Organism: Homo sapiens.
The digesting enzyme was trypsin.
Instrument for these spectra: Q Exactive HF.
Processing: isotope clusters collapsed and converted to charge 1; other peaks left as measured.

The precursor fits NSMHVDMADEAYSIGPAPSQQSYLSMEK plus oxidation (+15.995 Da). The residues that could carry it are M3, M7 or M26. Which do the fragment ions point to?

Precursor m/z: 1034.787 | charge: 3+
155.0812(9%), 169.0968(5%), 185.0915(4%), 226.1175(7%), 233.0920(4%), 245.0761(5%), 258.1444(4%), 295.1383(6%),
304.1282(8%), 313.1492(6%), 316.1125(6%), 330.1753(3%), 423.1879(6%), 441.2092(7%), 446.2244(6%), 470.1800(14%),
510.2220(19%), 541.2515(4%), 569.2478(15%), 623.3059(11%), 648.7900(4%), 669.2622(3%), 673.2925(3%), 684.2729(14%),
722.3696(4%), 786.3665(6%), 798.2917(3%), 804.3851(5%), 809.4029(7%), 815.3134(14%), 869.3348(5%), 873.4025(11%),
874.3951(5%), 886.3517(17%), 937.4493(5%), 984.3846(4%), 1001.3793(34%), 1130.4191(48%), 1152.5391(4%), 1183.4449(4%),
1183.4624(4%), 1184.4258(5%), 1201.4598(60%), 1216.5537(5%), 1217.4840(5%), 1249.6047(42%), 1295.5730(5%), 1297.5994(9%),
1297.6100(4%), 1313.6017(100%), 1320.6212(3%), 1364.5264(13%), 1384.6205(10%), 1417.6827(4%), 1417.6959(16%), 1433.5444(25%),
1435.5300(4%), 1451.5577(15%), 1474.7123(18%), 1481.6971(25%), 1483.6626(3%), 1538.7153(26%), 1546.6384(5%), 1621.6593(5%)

A modification at M26 accounts for b10 at 1130.4191, b11 at 1201.4598 and y11 at 1313.6017, whereas one at M7 does not. Putting the modification on M26 matches b10 at 1130.4191, b11 at 1201.4598 and y11 at 1313.6017; putting it on M3 does not. NSMHVDMADEAYSIGPAPSQQSYLSM(ox)EK, modified at M26.

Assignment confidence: confident, 99%
Assignments: 155.08: int GP, 169.10: int PA, 185.09: int PS, 226.12: int GPA, 245.08: int DE, 258.14: y2-H2O, 295.14: int PSQ-H2O, 313.15: int PSQ, 316.11: int ADE, 423.19: y3, 441.21: int PSQQ, 446.22: y4-CH4SO, 470.18: b4, 510.22: y4, 541.25: a5, 569.25: b5, 623.31: y5, 648.79: y11-NH3(2+), 684.27: b6, 722.37: y6-CH4SO, 786.37: y6, 798.29: b7-NH3, 809.40: y7-CH4SO, 815.31: b7, 869.33: b8-NH3, 873.40: y7, 886.35: b8, 1001.38: b9, 1130.42: b10, 1183.44: b11-H2O, 1184.43: b11-NH3, 1201.46: b11, 1216.55: y10, 1249.60: y11-CH4SO, 1295.57: y11-H2O, 1313.60: y11, 1364.53: b12, 1384.62: y12, 1417.70: y13-CH4SO, 1433.54: b13-H2O, 1451.56: b13, 1474.71: y14-CH4SO, 1481.70: y13, 1538.72: y14, 1546.64: b14-H2O, 1621.66: b15